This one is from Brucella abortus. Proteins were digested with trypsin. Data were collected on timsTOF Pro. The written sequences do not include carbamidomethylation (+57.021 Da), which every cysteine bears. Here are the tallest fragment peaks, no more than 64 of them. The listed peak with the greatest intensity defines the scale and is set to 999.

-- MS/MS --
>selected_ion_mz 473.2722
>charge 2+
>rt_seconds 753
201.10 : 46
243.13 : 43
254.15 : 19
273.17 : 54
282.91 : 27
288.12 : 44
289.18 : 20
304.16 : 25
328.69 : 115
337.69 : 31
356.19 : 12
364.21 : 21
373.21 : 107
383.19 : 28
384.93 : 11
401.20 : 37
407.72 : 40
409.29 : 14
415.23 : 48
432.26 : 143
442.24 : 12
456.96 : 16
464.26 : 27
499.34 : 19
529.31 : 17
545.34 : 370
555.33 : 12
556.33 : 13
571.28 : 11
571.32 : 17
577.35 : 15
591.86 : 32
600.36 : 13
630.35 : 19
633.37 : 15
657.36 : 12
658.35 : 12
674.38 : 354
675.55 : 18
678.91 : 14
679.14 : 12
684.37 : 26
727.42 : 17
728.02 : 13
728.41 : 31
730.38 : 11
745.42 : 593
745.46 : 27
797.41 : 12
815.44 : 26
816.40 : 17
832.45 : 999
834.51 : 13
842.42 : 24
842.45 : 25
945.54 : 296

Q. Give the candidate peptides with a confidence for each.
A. LSAELKER
Match confidence: 0.99
Alternative assignments: none found

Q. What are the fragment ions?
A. 304.16 -> y2, 432.26 -> y3, 545.34 -> y4, 273.17 -> y4++, 674.38 -> y5, 337.69 -> y5++, 745.42 -> y6, 373.21 -> y6++, 832.45 -> y7, 401.20 -> b4, 415.23 -> y3-NH3, 657.36 -> y5-NH3, 328.69 -> y5-H2O++, 727.42 -> y6-H2O, 364.21 -> y6-H2O++, 407.72 -> y7-H2O++, 254.15 -> b3-H2O, 383.19 -> b4-H2O, 464.26 -> precursor-H2O++, 945.54 -> precursor, 243.13 -> int. EL, 288.12 -> int. SAE

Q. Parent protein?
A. isochorismatase (entB, F8WJU5), residues 253 to 260.

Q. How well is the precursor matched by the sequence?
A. theoretical_mz=473.2718; error=+0.8 ppm.

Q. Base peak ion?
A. That's y7 at m/z 832.45, in other words the last 7 residues (SAELKER), charge 1+.